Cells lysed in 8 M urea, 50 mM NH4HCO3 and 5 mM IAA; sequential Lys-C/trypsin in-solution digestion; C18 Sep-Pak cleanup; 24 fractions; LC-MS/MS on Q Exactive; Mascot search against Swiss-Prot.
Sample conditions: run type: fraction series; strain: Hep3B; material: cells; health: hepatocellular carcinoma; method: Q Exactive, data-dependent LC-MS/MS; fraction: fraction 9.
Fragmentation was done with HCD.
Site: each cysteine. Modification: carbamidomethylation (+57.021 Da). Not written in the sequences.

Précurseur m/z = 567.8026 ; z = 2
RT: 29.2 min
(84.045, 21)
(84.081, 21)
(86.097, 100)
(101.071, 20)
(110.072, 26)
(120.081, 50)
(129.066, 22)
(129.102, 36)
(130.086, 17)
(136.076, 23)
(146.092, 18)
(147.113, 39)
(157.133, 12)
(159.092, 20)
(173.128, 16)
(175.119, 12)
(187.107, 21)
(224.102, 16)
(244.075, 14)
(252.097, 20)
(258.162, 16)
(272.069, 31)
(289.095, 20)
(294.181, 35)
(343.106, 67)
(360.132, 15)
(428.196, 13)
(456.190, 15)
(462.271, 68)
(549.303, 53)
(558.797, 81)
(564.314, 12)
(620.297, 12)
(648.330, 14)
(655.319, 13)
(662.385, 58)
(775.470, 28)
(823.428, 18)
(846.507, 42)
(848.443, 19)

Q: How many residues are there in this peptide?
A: 10 residues long.

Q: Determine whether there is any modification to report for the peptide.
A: Modifications to report: none.

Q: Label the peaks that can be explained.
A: 147.113: y1 +K | 294.181: y2 +F | 462.271: y4 +PA | 549.303: y5 +S | 662.385: y6 +L | 775.470: y7 +I | 846.507: y8 +A | 289.095: b2 +QC | 360.132: b3 +A | 129.102: y1-H2O | 130.086: y1-NH3 | 272.069: b2-NH3 | 343.106: b3-NH3 | 456.190: b4-NH3 | 655.319: b6-H2O | 101.071: a1 | 558.797: prec-H2O++ | 84.045: imm Q-NH3 | 84.081: imm K-NH3 | 86.097: imm L/I | 120.081: imm F

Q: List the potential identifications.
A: QCAILSPAFK
ID confidence: 99%

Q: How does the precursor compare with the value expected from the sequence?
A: Error in ppm: +0.3 (calculated m/z 567.8024).

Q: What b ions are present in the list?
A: b2 and b3.

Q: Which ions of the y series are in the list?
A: y1, y2, y4, y5, y6, y7 and y8.